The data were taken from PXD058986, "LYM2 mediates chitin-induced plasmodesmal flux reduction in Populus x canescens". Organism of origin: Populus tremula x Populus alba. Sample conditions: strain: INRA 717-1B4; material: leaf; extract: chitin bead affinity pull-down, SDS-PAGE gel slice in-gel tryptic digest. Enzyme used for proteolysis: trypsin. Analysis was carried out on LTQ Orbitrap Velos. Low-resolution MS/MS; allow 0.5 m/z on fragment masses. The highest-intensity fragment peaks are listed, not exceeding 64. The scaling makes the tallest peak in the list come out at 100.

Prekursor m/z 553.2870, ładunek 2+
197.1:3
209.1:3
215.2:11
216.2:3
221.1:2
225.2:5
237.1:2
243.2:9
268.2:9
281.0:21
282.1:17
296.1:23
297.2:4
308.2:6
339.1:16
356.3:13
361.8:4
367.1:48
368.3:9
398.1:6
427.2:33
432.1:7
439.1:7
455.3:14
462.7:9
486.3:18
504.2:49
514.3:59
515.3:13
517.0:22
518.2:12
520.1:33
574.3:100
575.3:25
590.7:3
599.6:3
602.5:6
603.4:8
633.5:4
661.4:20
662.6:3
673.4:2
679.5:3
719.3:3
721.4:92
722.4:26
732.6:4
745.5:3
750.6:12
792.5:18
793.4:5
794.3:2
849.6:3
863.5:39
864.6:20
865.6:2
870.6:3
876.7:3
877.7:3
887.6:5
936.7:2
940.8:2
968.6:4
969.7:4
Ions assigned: y3 +HVT at 356.3 | y4 +A at 427.2 | y5 +F at 574.3 | y6 +F at 721.4 | y7 +A at 792.5 | y8 +A at 863.5 | b2 +EI at 243.2 | b6 at 679.5 | b7 +A at 750.6 | b8 +H at 887.6 | b2-H2O at 225.2 | b3-H2O at 296.1 | b5-H2O at 514.3 | b6-H2O at 661.4 | b9-H2O at 968.6 | a2 at 215.2 | b5-H2O isotope at 515.3 | y5 isotope at 575.3 | b6-H2O isotope at 662.6 | y6 isotope at 722.4 | y7 isotope at 793.4 | y8 isotope at 864.6
Putative peptide: EIAAFFAHVT
Confidence: near certain
Other possibilities: none
PTMs: none | Bond coverage: 7 of 9